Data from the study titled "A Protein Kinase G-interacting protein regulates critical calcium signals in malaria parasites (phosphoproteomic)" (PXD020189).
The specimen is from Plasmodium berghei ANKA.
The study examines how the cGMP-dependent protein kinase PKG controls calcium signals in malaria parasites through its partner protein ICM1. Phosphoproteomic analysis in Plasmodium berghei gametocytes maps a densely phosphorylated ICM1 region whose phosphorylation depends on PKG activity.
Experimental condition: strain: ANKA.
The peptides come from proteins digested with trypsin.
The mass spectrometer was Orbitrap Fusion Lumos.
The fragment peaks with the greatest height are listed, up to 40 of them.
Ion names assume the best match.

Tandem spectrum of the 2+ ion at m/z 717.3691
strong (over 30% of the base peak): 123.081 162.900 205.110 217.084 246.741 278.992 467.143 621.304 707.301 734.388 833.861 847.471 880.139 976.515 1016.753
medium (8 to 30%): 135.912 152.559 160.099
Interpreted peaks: 217.084: b2; 621.304: y5; 734.388: y6; 847.471: y7; 976.515: y8
Proposed sequence: SEQLELISNLC[+57.0215]K (fairly confident)
Chemical formula: C60H104N16O22S
Calculated mass: 1432.7232 Da
Intensity explained: 44%
Backbone bonds with an ion: 5 of 11
Measured neutral mass: 1432.724 Da
Order taken from the database: S1-E2, Q3-L4, S8-K12